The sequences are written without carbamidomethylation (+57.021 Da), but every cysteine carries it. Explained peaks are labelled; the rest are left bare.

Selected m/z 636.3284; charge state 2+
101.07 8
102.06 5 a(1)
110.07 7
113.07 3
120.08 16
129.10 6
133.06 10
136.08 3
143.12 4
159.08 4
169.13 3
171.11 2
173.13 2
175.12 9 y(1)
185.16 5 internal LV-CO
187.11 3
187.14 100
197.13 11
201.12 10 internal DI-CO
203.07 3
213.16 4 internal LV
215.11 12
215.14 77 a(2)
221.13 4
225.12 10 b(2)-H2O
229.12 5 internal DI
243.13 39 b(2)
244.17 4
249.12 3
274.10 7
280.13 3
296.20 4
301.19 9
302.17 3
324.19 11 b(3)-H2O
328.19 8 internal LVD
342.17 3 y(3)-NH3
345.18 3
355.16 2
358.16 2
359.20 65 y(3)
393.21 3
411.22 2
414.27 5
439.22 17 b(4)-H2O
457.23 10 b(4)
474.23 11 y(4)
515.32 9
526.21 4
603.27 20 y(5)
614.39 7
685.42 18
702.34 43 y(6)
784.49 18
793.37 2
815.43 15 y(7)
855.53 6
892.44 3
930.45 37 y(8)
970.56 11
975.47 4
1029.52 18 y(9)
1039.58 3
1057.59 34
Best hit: ELVDIVEDPSR
How sure: 99%
Could also be: none found
Molecular formula: C54H90N14O21
Theoretical neutral mass: 1270.6405 Da
Precursor error: +1.4 ppm
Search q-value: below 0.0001
Protein match: nicotinate phosphoribosyltransferase (MXAN_5575, Q1D0V9)
Neutral mass: 1270.642 Da
Residues the ladder does not order: E1-L2, P9-S10
Probable co-eluting peptide: TLSDAVAVTLGPK (2+), giving 244.17 y(2), 301.19 y(3), 302.17 b(3), 414.27 y(4), 515.32 y(5), 614.39 y(6), 685.42 y(7), 784.49 y(8), 855.53 y(9), 970.56 y(10), 1057.59 y(11)

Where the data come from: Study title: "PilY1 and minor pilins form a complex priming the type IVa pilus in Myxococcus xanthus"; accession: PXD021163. Organism(s): Myxococcus xanthus DK 1622. Sample conditions: strain: DK1622 derivative. The proteins had been digested by trypsin. The measurements were made on Q Exactive.